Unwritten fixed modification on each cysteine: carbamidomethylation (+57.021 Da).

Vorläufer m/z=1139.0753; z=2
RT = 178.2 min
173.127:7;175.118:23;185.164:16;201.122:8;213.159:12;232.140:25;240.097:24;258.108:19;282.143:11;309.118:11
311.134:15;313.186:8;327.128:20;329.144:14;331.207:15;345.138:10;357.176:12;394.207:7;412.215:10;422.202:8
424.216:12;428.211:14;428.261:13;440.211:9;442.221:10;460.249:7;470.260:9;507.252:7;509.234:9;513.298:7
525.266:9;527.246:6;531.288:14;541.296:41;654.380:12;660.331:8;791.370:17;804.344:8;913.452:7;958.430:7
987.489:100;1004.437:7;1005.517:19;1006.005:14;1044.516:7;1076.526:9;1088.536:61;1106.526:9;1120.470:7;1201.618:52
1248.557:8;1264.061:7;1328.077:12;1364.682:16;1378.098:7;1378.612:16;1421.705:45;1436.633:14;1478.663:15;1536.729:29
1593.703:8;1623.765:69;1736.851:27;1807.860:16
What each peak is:
ion	m/z
int LS-CO	173.127
y1	175.118
a2	185.164
int LS	201.122
b2	213.159
y2	232.140
int EQ-H2O	240.097
int EQ	258.108
int EQA-H2O	311.134
int QAL	313.186
int EQA	329.144
y3	331.207
int VEQ	357.176
int VEQA	428.211
y4	460.249
b4	470.260
a5	513.298
y5	531.288
b5	541.296
b6	654.380
y6	660.331
y7	791.370
b9	913.452
y9	987.489
b10	1076.526
y10	1088.536
y11	1201.618
y12	1364.682
y13	1421.705
y14	1536.729
y15	1623.765
y16	1736.851
Best hit: IVEQALSDGYLTPVMEAEVGR
Estimated probability: 99%
Mods: none
Chemical formula: C99H161N25O34S
Precursor mass error: +0.1 ppm
Backbone bonds with an ion: 17 of 20
Observed mass: 2276.136 Da
Stretches of unproven order: I1-V2, E3-Q4, P13-V14

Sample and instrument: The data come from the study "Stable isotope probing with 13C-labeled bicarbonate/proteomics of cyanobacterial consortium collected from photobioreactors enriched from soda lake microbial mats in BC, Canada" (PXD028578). Sample details: organism: cyanobacterial consortium (Candidatus Phormidium alkaliphilum with heterotrophic bacteria); material: cell pellet; treatment: 13C-bicarbonate (2% 13C); setting: stirred photobioreactor, 16:8 h light:dark. Peptides were produced with trypsin as the protease. MS/MS on Q Exactive, fragmentation by HCD.